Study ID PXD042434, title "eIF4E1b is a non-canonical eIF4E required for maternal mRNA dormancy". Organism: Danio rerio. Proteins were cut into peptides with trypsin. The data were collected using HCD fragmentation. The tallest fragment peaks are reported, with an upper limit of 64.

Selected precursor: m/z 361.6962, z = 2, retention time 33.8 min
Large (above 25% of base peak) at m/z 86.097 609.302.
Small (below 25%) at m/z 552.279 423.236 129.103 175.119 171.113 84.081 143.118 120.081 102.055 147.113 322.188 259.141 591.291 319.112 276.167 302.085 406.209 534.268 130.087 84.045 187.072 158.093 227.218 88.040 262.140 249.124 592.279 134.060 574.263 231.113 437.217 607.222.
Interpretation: LGGFNSK
Certainty: 80%
Neutral mass: 721.378 Da
Peak assignments:
84.081  imm(K-17)
86.097  imm(L/I)
120.081  imm(F)
129.103  y1-18
130.087  y1-17
143.118  a2
147.113  y1
171.113  b2
534.268  y5-18
552.279  y5
591.291  y6-18
592.279  y6-17
609.302  y6